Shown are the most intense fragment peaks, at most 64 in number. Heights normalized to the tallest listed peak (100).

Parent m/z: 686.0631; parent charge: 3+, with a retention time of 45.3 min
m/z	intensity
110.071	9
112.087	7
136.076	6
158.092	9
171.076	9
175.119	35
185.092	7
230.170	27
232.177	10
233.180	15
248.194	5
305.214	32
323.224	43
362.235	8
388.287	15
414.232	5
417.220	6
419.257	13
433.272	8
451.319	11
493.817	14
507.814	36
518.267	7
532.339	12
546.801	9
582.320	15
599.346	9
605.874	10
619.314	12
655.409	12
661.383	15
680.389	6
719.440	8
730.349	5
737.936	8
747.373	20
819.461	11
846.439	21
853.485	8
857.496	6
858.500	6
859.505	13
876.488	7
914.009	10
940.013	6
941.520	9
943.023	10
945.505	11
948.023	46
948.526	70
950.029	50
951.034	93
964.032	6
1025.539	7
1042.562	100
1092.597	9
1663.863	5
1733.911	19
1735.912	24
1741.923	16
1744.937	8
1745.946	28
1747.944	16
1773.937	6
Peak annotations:
1042.56: y10
507.81: b3²⁺
175.12: y1
305.21: tag ion
846.44: y8
747.37: y7
582.32: b2
419.26: b1
619.31: y6
655.41: b6²⁺
945.51: y9
819.46: y12²⁺
605.87: b5²⁺
158.09: y1-NH3
719.44: b7²⁺
737.94: y11²⁺
518.27: y5
1025.54: y10-NH3
112.09: imm(R-NH3)
136.08: imm(Y)
680.39: precursor-NH3³⁺
417.22: y4
730.35: y7-NH3
Possible identities:
1) [TMTpro]-NYK[TMTpro]PVVQTTGNAR (confidence 99%)
Modifications: a TMTpro tag on the N-terminus and a TMTpro tag on K3
Elemental formula: C78[13C]14H152N22[15N]4O26
Calculated mass: 2055.1722 Da
Precursor mass error: -2.3 ppm
Share of listed intensity explained: 36%
Taxon: Homo sapiens
Observed mass: 2055.167 Da

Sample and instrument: Species: Homo sapiens. Protease: trypsin. Which instrument and fragmentation? Orbitrap Exploris 480 and HCD.